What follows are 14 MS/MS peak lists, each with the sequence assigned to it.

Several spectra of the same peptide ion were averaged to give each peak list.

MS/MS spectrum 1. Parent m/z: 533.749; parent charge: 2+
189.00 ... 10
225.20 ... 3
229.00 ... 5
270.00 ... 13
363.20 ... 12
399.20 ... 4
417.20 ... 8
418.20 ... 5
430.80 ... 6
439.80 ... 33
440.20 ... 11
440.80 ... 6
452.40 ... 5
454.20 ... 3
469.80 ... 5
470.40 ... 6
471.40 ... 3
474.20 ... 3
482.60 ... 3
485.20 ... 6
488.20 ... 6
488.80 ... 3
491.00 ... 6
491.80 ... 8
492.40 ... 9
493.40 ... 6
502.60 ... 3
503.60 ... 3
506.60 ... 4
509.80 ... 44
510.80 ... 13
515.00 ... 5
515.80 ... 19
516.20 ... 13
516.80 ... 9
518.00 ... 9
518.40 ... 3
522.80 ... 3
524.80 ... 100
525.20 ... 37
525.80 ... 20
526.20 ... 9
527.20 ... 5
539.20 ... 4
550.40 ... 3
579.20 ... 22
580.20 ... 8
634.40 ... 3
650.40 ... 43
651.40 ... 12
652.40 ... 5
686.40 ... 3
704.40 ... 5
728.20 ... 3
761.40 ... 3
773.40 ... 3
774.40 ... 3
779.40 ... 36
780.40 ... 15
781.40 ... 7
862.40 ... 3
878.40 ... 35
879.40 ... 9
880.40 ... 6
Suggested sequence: STVEASESEK
Chance of being right: 99%
Bond coverage: 6 of 9
Assigned peaks:
| m/z | ion |
|---|---|
| 189.00 | b2 |
| 270.00 | b3-H2O |
| 363.20 | y3 |
| 399.20 | b4-H2O |
| 417.20 | b4 |
| 439.80 | y8 2+ |
| 474.20 | y4-H2O |
| 488.20 | b5 |
| 492.40 | y4 |
| 524.80 | parent-H2O 2+ |
| 579.20 | y5 |
| 580.20 | y5 13C |
| 650.40 | y6 |
| 651.40 | y6 13C |
| 686.40 | b7-H2O |
| 704.40 | b7 |
| 761.40 | y7-H2O |
| 773.40 | b8-H2O |
| 779.40 | y7 |
| 780.40 | y7 13C |
| 878.40 | y8 |
| 879.40 | y8 13C |

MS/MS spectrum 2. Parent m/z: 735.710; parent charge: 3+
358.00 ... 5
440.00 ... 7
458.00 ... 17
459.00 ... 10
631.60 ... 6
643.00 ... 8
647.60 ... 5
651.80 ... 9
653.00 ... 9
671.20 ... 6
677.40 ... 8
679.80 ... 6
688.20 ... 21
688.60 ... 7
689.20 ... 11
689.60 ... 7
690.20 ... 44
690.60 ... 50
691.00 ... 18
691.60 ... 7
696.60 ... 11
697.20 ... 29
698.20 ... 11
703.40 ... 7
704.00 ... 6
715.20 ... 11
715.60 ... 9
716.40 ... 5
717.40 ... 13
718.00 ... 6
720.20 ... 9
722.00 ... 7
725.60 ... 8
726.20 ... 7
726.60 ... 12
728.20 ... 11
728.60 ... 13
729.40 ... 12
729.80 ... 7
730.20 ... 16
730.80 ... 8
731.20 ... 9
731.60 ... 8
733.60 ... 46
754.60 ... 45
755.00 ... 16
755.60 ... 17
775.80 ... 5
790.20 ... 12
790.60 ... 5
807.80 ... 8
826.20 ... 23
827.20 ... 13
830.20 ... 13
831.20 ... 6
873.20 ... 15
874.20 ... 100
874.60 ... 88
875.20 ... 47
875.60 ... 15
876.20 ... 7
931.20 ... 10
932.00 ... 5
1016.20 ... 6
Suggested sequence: SASVIPAAEPPNQIDPSLENR
Chance of being right: 90%
Bond coverage: 7 of 20
Assigned peaks:
| m/z | ion |
|---|---|
| 358.00 | y6 2+ |
| 440.00 | b5-H2O |
| 458.00 | b5 |
| 688.20 | b14 2+ |
| 690.60 | y12 2+ |
| 697.20 | b8 |
| 698.20 | b8 13C |
| 715.20 | y6 |
| 754.60 | y13 2+ |
| 790.20 | y14 2+ |
| 826.20 | b9 |
| 827.20 | b9 13C |
| 830.20 | y7 |
| 831.20 | y7 13C |
| 874.20 | y16 2+ |
| 931.20 | y17 2+ |

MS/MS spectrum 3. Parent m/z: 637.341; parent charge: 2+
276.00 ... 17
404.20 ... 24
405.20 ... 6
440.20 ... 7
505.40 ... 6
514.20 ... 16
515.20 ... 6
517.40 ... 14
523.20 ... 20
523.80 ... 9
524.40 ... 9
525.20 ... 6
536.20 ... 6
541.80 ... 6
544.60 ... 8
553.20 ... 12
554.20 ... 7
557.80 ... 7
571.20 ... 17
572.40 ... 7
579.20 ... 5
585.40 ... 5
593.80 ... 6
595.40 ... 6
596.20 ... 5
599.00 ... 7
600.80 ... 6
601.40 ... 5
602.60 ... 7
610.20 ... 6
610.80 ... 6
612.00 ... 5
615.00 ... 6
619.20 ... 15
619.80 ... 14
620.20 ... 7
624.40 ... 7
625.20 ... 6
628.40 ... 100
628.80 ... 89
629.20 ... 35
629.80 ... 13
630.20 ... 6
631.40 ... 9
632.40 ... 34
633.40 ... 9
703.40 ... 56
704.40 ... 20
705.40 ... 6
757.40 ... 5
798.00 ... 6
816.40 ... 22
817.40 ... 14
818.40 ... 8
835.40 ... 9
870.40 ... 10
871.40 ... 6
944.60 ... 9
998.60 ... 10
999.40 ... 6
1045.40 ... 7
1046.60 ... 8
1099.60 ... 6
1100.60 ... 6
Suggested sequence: VETQLADLQTR
Chance of being right: 99%
Bond coverage: 9 of 10
Assigned peaks:
| m/z | ion |
|---|---|
| 276.00 | y2 |
| 404.20 | y3 |
| 405.20 | y3 13C |
| 440.20 | b4-H2O |
| 517.40 | y4 |
| 523.20 | y9 2+ |
| 553.20 | b5-H2O |
| 571.20 | b5 |
| 624.40 | b6-H2O |
| 628.40 | parent-H2O 2+ |
| 632.40 | y5 |
| 633.40 | y5 13C |
| 703.40 | y6 |
| 704.40 | y6 13C |
| 757.40 | b7 |
| 816.40 | y7 |
| 817.40 | y7 13C |
| 870.40 | b8 |
| 871.40 | b8 13C |
| 944.60 | y8 |
| 998.60 | b9 |
| 999.40 | b9 13C |
| 1099.60 | b10 |
| 1100.60 | b10 13C |

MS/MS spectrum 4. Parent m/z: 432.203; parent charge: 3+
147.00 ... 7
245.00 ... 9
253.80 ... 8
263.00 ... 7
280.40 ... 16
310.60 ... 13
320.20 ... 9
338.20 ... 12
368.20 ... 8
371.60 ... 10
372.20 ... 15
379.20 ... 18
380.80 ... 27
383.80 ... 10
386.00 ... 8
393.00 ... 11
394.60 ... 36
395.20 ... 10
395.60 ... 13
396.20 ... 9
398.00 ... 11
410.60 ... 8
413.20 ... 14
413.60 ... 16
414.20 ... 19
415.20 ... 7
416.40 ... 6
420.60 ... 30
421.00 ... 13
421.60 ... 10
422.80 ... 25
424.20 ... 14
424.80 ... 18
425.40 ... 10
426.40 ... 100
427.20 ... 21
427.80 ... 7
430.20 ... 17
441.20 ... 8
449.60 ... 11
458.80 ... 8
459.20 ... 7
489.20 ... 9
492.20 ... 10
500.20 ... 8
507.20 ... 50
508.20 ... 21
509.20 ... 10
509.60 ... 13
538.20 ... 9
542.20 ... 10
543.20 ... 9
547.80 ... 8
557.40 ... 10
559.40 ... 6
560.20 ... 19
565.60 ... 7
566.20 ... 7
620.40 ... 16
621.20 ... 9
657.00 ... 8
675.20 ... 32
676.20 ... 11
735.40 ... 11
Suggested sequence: SNTQEDIQTMK
Chance of being right: 99%
Bond coverage: 5 of 10
Assigned peaks:
| m/z | ion |
|---|---|
| 147.00 | y1 |
| 310.60 | y5 2+ |
| 338.20 | b6 2+ |
| 368.20 | y6 2+ |
| 379.20 | y3 |
| 394.60 | b7 2+ |
| 413.20 | b4-H2O |
| 426.40 | parent-H2O 3+ |
| 458.80 | b8 2+ |
| 489.20 | y4-H2O |
| 500.20 | b9-H2O 2+ |
| 507.20 | y4 |
| 508.20 | y4 13C |
| 542.20 | b5-H2O |
| 560.20 | b5 |
| 620.40 | y5 |
| 675.20 | b6 |
| 676.20 | b6 13C |
| 735.40 | y6 |

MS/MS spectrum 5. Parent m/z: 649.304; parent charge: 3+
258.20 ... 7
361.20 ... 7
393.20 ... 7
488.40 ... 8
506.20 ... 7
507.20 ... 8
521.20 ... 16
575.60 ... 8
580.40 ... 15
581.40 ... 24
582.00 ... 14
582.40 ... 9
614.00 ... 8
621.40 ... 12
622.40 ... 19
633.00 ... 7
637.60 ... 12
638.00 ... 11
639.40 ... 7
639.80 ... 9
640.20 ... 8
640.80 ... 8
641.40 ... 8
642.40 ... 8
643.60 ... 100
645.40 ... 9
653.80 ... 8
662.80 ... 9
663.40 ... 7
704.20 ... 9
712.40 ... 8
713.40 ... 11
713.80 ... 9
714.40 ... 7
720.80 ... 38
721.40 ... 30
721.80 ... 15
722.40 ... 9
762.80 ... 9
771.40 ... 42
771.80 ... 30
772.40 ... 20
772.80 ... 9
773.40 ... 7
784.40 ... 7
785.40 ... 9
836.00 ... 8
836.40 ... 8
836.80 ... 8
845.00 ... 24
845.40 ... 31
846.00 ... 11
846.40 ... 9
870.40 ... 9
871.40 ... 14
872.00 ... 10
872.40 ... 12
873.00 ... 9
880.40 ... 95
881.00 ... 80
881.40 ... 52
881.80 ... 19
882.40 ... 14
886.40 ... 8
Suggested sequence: SVAFTPEKGDEYTC(cam)SVR
Chance of being right: 99%
Bond coverage: 9 of 16; From protein: Beta-2-microglobulin (b2m, Q04475)
Assigned peaks:
| m/z | ion |
|---|---|
| 258.20 | b3 |
| 361.20 | y3 |
| 393.20 | y6 2+ |
| 521.20 | y4 |
| 581.40 | b11 2+ |
| 622.40 | y5 |
| 643.60 | parent-H2O 3+ |
| 662.80 | b12 2+ |
| 713.40 | b13 2+ |
| 720.80 | y12 2+ |
| 771.40 | y13 2+ |
| 784.40 | b14-H2O 2+ |
| 785.40 | y6 |
| 836.00 | y14-H2O 2+ |
| 845.00 | y14 2+ |
| 880.40 | y15 2+ |
| 886.40 | b16 2+ |

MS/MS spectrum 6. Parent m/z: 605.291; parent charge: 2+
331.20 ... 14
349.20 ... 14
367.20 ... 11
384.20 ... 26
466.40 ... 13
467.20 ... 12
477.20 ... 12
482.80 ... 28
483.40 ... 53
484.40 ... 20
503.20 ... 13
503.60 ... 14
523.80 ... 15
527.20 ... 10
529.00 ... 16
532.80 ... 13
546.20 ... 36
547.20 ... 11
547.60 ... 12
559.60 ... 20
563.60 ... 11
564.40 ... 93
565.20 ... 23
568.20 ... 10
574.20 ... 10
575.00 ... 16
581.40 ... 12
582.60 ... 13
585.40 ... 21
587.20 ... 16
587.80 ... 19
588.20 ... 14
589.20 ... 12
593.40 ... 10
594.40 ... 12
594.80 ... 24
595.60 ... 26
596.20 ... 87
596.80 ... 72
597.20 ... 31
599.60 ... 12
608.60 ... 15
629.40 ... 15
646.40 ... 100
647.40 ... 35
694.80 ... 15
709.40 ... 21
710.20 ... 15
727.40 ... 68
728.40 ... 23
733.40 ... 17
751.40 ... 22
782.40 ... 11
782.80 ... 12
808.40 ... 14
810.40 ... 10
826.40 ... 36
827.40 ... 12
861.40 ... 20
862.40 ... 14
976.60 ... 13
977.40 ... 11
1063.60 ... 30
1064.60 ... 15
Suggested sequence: QVGVVYSQDSQ
Chance of being right: 99%
Bond coverage: 7 of 10; From protein: Trans-1,2-dihydrobenzene-1,2-diol dehydrogenase (dhdh, Q642M9)
Assigned peaks:
| m/z | ion |
|---|---|
| 331.20 | y3-H2O |
| 349.20 | y3 |
| 367.20 | b4-NH3 |
| 384.20 | b4 |
| 466.40 | b5-NH3 |
| 477.20 | y4 |
| 483.40 | b5 |
| 484.40 | b5 13C |
| 564.40 | y5 |
| 596.20 | parent-H2O 2+ |
| 629.40 | b6-NH3 |
| 646.40 | b6 |
| 647.40 | b6 13C |
| 727.40 | y6 |
| 728.40 | y6 13C |
| 733.40 | b7 |
| 808.40 | y7-H2O |
| 826.40 | y7 |
| 827.40 | y7 13C |
| 861.40 | b8 |
| 862.40 | b8 13C |
| 976.60 | b9 |
| 1063.60 | b10 |
| 1064.60 | b10 13C |

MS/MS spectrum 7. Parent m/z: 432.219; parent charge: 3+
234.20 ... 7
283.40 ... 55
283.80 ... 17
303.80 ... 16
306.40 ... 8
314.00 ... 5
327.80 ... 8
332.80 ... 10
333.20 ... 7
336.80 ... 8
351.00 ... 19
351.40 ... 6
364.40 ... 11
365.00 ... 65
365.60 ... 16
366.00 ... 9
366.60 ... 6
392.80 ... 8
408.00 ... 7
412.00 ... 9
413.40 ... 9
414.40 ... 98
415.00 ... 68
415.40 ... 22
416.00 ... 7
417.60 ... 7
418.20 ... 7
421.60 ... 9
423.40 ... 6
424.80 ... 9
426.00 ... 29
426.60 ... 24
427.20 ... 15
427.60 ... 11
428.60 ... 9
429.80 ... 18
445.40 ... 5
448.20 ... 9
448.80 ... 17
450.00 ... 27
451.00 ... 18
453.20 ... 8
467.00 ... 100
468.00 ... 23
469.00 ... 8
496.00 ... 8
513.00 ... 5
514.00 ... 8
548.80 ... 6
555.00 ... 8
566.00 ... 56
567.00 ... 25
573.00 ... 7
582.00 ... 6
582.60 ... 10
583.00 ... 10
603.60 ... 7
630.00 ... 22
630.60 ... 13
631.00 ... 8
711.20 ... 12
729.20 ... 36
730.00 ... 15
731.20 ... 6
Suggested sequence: VESGAWVVYER
Chance of being right: 98%
Bond coverage: 4 of 10
Assigned peaks:
| m/z | ion |
|---|---|
| 283.40 | y4 2+ |
| 303.80 | y2 |
| 333.20 | y5 2+ |
| 365.00 | b7 2+ |
| 414.40 | b8 2+ |
| 450.00 | y3-NH3 |
| 467.00 | y3 |
| 468.00 | y3 13C |
| 496.00 | b9 2+ |
| 566.00 | y4 |
| 567.00 | y4 13C |
| 630.00 | b6 |
| 729.20 | b7 |

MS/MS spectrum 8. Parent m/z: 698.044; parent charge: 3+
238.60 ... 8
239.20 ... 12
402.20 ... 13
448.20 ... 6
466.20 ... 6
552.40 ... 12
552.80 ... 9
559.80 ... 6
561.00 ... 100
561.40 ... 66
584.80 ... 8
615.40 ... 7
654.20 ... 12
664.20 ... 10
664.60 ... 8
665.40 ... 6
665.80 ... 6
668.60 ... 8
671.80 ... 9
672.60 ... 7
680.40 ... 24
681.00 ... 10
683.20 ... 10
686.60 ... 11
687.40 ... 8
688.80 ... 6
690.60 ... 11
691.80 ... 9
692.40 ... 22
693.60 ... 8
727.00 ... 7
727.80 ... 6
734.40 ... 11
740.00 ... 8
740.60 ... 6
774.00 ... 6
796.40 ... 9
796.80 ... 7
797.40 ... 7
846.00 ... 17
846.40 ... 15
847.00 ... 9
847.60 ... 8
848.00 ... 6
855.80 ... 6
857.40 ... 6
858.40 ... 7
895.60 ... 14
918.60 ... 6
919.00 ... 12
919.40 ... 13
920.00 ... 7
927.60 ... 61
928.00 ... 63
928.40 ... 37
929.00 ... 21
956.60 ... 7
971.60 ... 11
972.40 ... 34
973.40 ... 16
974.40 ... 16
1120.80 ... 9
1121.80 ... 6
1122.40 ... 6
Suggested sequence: THYVINEDPKANHIIVTK
Chance of being right: 99%
Bond coverage: 8 of 17
Assigned peaks:
| m/z | ion |
|---|---|
| 239.20 | b2 |
| 402.20 | b3 |
| 561.00 | y10 2+ |
| 664.60 | y17 3+ |
| 683.20 | y12 2+ or b12-H2O 2+ |
| 740.00 | y13 2+ |
| 796.40 | y14 2+ |
| 846.00 | y15 2+ |
| 857.40 | b7 |
| 895.60 | y8 |
| 918.60 | y16-H2O 2+ |
| 928.00 | y16 2+ |
| 972.40 | b8 |
| 973.40 | b8 13C |
| 1120.80 | y10 |
| 1121.80 | y10 13C |

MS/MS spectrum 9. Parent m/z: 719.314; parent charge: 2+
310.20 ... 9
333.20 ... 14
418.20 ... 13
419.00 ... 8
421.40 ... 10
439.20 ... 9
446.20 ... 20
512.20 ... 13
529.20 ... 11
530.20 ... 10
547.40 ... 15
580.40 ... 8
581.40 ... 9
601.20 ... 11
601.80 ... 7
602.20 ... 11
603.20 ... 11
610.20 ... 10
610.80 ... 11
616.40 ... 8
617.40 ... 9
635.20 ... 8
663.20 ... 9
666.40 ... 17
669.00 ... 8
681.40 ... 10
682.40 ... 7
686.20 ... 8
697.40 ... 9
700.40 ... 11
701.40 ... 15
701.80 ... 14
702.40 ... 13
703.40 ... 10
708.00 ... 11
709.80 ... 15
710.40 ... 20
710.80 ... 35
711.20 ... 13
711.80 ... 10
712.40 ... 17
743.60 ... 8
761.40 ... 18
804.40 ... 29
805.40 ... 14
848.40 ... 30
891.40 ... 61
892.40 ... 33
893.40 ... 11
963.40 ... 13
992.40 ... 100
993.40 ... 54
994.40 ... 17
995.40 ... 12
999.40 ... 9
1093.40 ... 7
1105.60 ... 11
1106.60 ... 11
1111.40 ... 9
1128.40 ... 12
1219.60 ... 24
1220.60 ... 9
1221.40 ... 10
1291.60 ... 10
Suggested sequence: SMNITSSDYEYK
Chance of being right: 99%
Bond coverage: 9 of 11
Assigned peaks:
| m/z | ion |
|---|---|
| 310.20 | y2 |
| 333.20 | b3 |
| 418.20 | a4 |
| 439.20 | y3 |
| 446.20 | b4 or y7 2+ |
| 529.20 | b5-H2O |
| 547.40 | b5 |
| 602.20 | y4 |
| 616.40 | b6-H2O |
| 617.40 | b6-NH3 |
| 710.40 | parent-H2O 2+ |
| 804.40 | y6 |
| 805.40 | y6 13C |
| 891.40 | y7 |
| 892.40 | y7 13C |
| 992.40 | y8 |
| 993.40 | y8 13C |
| 999.40 | b9 |
| 1105.60 | y9 |
| 1111.40 | b10-NH3 |
| 1128.40 | b10 |
| 1219.60 | y10 |
| 1220.60 | y10 13C |
| 1291.60 | b11 |

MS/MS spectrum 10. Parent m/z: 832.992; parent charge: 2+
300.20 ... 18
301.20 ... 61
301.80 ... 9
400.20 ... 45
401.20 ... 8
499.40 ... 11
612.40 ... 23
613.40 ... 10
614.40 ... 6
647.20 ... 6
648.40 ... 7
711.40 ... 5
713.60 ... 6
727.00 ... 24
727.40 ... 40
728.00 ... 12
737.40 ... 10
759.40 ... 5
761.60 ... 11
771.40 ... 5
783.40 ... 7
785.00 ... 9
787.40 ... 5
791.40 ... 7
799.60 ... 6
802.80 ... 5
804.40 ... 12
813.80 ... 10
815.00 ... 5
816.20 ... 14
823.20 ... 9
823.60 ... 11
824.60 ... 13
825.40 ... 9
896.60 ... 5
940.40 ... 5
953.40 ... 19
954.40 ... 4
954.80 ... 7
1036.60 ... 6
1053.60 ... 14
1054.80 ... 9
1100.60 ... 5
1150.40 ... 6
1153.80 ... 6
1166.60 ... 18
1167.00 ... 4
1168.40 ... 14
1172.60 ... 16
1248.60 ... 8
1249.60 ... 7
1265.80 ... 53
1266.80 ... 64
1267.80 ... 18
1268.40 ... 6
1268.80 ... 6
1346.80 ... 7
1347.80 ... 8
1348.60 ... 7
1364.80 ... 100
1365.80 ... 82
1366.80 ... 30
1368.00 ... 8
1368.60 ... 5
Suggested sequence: VLPALAM(ox)GNAVIVVPGK
Chance of being right: 99%
Bond coverage: 10 of 16
Assigned peaks:
| m/z | ion |
|---|---|
| 301.20 | y3 |
| 400.20 | y4 |
| 401.20 | y4 13C |
| 499.40 | y5 |
| 612.40 | y6 |
| 613.40 | y6 13C |
| 711.40 | y7 |
| 727.40 | y15 2+ |
| 783.40 | y16 2+ |
| 896.60 | y9 |
| 953.40 | y10 |
| 1036.60 | b11-NH3 |
| 1053.60 | b11 |
| 1100.60 | y11 |
| 1166.60 | b12 |
| 1248.60 | b13-NH3 |
| 1249.60 | b13-NH3 13C |
| 1265.80 | b13 |
| 1346.80 | b14-H2O |
| 1347.80 | b14-NH3 |
| 1364.80 | b14 |
| 1365.80 | b14 13C |

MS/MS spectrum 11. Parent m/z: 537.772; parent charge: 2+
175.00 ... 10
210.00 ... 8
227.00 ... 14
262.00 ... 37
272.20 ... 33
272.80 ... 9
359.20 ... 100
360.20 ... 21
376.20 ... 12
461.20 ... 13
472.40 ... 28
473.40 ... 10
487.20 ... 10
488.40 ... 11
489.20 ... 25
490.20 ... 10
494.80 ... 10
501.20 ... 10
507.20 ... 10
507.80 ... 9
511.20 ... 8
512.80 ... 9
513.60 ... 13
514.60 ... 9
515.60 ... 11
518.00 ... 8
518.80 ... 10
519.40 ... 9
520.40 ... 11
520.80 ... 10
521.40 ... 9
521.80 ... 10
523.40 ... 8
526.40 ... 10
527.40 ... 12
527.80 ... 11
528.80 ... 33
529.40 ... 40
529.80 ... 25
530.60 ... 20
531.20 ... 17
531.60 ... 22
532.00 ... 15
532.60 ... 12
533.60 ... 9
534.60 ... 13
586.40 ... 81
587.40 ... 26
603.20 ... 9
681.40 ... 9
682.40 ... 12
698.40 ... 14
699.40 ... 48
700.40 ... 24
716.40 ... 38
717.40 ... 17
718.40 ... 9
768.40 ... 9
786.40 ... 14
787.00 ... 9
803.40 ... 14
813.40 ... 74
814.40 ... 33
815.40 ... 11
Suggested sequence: TC(cam)NINLSPR
Chance of being right: 99%
Bond coverage: 7 of 8
Assigned peaks:
| m/z | ion |
|---|---|
| 175.00 | y1 |
| 262.00 | b2 |
| 272.20 | y2 |
| 359.20 | y3 |
| 360.20 | y3 13C |
| 376.20 | b3 |
| 472.40 | y4 |
| 473.40 | y4 13C |
| 489.20 | b4 |
| 490.20 | b4 13C |
| 528.80 | parent-H2O 2+ |
| 586.40 | y5 |
| 587.40 | y5 13C |
| 603.20 | b5 |
| 681.40 | y6-H2O |
| 682.40 | y6-NH3 |
| 699.40 | y6 |
| 700.40 | y6 13C |
| 716.40 | b6 |
| 717.40 | b6 13C |
| 786.40 | b7-NH3 |
| 803.40 | b7 |
| 813.40 | y7 |
| 814.40 | y7 13C |

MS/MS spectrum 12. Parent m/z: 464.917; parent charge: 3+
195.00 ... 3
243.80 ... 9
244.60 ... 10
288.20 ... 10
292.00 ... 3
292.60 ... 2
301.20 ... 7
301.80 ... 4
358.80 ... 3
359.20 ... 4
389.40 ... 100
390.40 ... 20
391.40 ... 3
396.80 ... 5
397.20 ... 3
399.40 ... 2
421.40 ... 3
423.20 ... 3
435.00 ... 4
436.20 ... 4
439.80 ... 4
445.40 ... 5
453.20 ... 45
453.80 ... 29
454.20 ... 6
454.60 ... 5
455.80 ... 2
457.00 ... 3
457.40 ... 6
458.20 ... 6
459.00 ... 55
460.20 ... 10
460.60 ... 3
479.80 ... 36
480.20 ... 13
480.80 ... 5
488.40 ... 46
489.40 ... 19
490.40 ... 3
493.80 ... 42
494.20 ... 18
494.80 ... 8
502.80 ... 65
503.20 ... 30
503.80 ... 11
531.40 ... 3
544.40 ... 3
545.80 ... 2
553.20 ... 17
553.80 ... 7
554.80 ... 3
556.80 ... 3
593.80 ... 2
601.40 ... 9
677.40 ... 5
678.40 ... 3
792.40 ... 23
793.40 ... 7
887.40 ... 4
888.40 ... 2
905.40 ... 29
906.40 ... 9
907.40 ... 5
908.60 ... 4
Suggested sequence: TPYTDVDLVTIR
Chance of being right: 90%
Bond coverage: 5 of 11
Assigned peaks:
| m/z | ion |
|---|---|
| 244.60 | y4 2+ |
| 288.20 | y2 |
| 358.80 | y6 2+ |
| 389.40 | y3 |
| 390.40 | y3 13C |
| 396.80 | b7 2+ |
| 453.20 | b8 2+ |
| 459.00 | parent-H2O 3+ |
| 488.40 | y4 |
| 489.40 | y4 13C |
| 493.80 | b9-H2O 2+ |
| 502.80 | b9 2+ |
| 553.20 | b10 2+ |
| 601.40 | y5 |
| 677.40 | b6 |
| 792.40 | b7 |
| 793.40 | b7 13C |
| 887.40 | b8-H2O |
| 888.40 | b8-H2O 13C |
| 905.40 | b8 |
| 906.40 | b8 13C |

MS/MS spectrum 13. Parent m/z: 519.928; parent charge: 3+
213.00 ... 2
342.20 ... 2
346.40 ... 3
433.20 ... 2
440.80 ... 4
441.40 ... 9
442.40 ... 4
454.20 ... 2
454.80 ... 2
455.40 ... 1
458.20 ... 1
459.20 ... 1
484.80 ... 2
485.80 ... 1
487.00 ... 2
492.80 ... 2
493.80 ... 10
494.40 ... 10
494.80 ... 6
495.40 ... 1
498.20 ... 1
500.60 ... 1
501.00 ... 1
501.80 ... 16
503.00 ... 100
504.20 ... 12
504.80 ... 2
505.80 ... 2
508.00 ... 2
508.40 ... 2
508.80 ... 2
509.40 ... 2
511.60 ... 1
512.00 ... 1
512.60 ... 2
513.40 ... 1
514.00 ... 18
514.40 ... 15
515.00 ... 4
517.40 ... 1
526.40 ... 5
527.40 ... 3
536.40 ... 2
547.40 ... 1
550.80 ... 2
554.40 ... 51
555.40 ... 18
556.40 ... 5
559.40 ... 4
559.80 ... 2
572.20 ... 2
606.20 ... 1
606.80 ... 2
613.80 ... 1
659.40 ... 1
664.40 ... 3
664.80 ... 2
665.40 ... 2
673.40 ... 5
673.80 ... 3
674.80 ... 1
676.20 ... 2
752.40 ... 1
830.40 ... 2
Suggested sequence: VLDLIPAC(cam)ENSGNR
Chance of being right: 99%
Bond coverage: 5 of 13
Assigned peaks:
| m/z | ion |
|---|---|
| 213.00 | b2 |
| 346.40 | y3 |
| 441.40 | b4 |
| 493.80 | y9-H2O 2+ |
| 503.00 | y9 2+ |
| 514.00 | parent-H2O 3+ |
| 526.40 | a5 |
| 536.40 | b5-H2O |
| 554.40 | b5 |
| 555.40 | b5 13C |
| 559.40 | y10 2+ |
| 673.40 | y12 2+ |
| 676.20 | y6 |

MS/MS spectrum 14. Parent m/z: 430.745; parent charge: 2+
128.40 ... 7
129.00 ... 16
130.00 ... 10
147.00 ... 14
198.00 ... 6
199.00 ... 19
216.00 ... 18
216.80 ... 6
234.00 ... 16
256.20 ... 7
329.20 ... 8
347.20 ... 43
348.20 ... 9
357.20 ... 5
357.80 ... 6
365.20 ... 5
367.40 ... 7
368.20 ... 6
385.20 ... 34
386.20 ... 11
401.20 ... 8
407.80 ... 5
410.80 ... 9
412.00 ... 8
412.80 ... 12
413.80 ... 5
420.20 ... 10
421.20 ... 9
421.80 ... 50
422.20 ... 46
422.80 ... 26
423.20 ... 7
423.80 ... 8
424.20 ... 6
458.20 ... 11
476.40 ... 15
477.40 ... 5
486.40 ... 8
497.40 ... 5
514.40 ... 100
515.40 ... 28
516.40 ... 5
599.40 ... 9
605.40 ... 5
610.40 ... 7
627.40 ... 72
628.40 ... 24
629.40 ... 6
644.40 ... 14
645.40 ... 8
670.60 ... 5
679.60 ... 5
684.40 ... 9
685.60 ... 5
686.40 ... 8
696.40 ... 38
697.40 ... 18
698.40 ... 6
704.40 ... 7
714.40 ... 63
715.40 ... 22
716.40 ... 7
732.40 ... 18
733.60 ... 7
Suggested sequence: RVEELSK
Chance of being right: 99%
Bond coverage: 6 of 6
Assigned peaks:
| m/z | ion |
|---|---|
| 129.00 | a1 or y1-H2O |
| 147.00 | y1 |
| 234.00 | y2 |
| 256.20 | b2 |
| 329.20 | y3-H2O |
| 347.20 | y3 |
| 357.20 | a3 |
| 385.20 | b3 |
| 386.20 | b3 13C |
| 421.80 | parent-H2O 2+ |
| 458.20 | y4-H2O |
| 476.40 | y4 |
| 477.40 | y4 13C |
| 514.40 | b4 |
| 515.40 | b4 13C |
| 605.40 | y5 |
| 610.40 | b5-NH3 |
| 627.40 | b5 |
| 628.40 | b5 13C |
| 686.40 | y6-H2O or a6 |
| 696.40 | b6-H2O |
| 704.40 | y6 |
| 714.40 | b6 |
| 715.40 | b6 13C |

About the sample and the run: Species: Danio rerio. Fragmentation technique: CID. Low-resolution MS/MS; allow 0.5 m/z on fragment masses.